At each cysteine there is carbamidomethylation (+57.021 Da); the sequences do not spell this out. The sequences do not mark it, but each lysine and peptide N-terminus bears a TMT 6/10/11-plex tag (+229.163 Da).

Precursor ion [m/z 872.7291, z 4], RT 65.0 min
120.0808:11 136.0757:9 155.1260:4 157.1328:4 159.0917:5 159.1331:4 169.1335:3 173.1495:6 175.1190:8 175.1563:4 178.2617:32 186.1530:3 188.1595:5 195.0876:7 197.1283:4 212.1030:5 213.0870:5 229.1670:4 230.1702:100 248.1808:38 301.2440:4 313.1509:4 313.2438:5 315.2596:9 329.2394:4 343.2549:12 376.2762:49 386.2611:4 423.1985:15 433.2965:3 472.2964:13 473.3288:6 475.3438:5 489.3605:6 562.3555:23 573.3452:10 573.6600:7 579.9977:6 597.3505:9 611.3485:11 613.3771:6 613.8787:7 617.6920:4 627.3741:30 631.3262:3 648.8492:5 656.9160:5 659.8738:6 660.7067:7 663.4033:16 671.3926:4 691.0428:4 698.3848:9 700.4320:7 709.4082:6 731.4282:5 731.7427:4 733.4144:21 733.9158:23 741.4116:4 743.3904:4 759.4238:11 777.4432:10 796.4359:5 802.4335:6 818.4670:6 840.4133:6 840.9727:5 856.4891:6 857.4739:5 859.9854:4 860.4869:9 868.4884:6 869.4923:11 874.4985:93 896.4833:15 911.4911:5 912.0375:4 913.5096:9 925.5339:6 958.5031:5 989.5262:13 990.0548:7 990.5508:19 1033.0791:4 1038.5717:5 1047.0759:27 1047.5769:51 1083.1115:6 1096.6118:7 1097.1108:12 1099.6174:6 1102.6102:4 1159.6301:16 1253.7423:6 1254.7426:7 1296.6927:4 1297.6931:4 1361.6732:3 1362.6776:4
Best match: IETWHKPDLGTLENVHGLDPNTWK
Confidence: 0.99
Competing matches: n/a
Mods: only the fixed ones
Backbone bonds with an ion: 20 of 23
Measured neutral mass: 3486.887 Da
Stretches of unproven order: P7-D8, L9-G10, T11-L12
Identified fragments:
- 159.0917: W immonium
- 195.0876: int HG
- 212.1030: int PN
- 213.0870: int PD
- 230.1702: whole tag
- 313.1509: int PNT
- 315.2596: a1
- 343.2549: b1
- 376.2762: y1
- 423.1985: int HGLD
- 472.2964: b2
- 562.3555: y2
- 573.3452: b3
- 627.3741: b6²⁺
- 648.8492: y9²⁺
- 663.4033: y3
- 698.3848: y10²⁺
- 731.4282: a4
- 733.4144: b8²⁺
- 733.9158: b8²⁺ isotope
- 741.4116: b4-H2O
- 759.4238: b4
- 777.4432: y4
- 818.4670: b10²⁺
- 856.4891: y5-H2O
- 857.4739: y5-NH3
- 859.9854: b11-H2O²⁺
- 868.4884: a5
- 874.4985: y5
- 896.4833: b5
- 925.5339: b12²⁺
- 989.5262: y6
- 990.0548: b13²⁺
- 1038.5717: b14-NH3²⁺
- 1047.0759: b14²⁺
- 1047.5769: b14²⁺ isotope
- 1096.6118: b15²⁺
- 1097.1108: b15²⁺ isotope
- 1102.6102: y7
- 1159.6301: y8
- 1253.7423: b6
- 1254.7426: b6 isotope
- 1296.6927: y9
- 1297.6931: y9 isotope

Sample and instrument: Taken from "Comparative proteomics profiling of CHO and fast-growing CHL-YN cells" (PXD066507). Taxon: Cricetulus griseus. Sample conditions: tmt channels: CHO-K1-IgG cells, CHL-YN-IgG cells, lung tissue (triplicates); fraction: 12. Digestion of the proteins employed trypsin. Recorded with HCD fragmentation (instrument: Orbitrap Fusion Lumos).